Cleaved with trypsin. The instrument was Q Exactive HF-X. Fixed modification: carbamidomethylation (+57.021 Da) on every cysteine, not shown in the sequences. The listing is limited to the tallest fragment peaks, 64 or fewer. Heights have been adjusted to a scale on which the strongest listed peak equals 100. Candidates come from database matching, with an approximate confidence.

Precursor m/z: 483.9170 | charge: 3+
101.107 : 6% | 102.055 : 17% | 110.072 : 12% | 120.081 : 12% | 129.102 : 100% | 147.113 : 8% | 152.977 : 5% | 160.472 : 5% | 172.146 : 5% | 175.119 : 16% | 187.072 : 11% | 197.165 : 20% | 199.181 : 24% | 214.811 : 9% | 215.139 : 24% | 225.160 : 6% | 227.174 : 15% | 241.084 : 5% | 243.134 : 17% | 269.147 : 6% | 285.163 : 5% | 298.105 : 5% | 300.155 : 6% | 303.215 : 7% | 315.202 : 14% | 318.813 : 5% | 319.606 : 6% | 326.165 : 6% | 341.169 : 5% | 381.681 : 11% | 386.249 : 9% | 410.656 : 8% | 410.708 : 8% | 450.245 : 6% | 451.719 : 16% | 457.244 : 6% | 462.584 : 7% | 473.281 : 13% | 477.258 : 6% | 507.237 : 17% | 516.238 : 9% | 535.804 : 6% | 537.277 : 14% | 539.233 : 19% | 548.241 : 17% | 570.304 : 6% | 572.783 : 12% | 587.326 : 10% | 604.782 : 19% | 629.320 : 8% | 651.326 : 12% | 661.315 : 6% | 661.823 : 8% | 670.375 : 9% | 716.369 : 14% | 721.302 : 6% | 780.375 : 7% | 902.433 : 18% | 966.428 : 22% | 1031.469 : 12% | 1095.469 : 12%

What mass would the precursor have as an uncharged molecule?
Evaluating 3 × (m/z − 1.00728) gives 1448.729 Da.

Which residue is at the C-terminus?
R = arginine.

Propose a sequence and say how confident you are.
#1 KLLEGEENSM[Oxidation]KR [99%]

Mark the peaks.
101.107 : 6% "a1" | 102.055 : 17% "immonium E" | 110.072 : 12% "n/a" | 120.081 : 12% "n/a" | 129.102 : 100% "n/a" | 147.113 : 8% "n/a" | 152.977 : 5% "n/a" | 160.472 : 5% "n/a" | 172.146 : 5% "n/a" | 175.119 : 16% "y1" | 187.072 : 11% "n/a" | 197.165 : 20% "n/a" | 199.181 : 24% "n/a" | 214.811 : 9% "n/a" | 215.139 : 24% "n/a" | 225.160 : 6% "b2-NH3" | 227.174 : 15% "n/a" | 241.084 : 5% "n/a" | 243.134 : 17% "n/a" | 269.147 : 6% "y4++" | 285.163 : 5% "n/a" | 298.105 : 5% "n/a" | 300.155 : 6% "int. LEG" | 303.215 : 7% "y2" | 315.202 : 14% "n/a" | 318.813 : 5% "n/a" | 319.606 : 6% "n/a" | 326.165 : 6% "y5++" | 341.169 : 5% "n/a" | 381.681 : 11% "y6-H2O++" | 386.249 : 9% "y3-CH4SO" | 410.656 : 8% "n/a" | 410.708 : 8% "n/a" | 450.245 : 6% "y3" | 451.719 : 16% "n/a" | 457.244 : 6% "b8++" | 462.584 : 7% "prec-CH4SO+++" | 473.281 : 13% "y4-CH4SO" | 477.258 : 6% "n/a" | 507.237 : 17% "n/a" | 516.238 : 9% "y9-CH4SO++" | 535.804 : 6% "n/a" | 537.277 : 14% "y4" | 539.233 : 19% "y9-H2O++" | 548.241 : 17% "y9++" | 570.304 : 6% "n/a" | 572.783 : 12% "y10-CH4SO++" | 587.326 : 10% "y5-CH4SO" | 604.782 : 19% "y10++" | 629.320 : 8% "b11-H2O++" | 651.326 : 12% "y5" | 661.315 : 6% "y11++" | 661.823 : 8% "y11++ isotope" | 670.375 : 9% "b6" | 716.369 : 14% "y6-CH4SO" | 721.302 : 6% "n/a" | 780.375 : 7% "y6" | 902.433 : 18% "y8-CH4SO" | 966.428 : 22% "y8" | 1031.469 : 12% "y9-CH4SO" | 1095.469 : 12% "y9"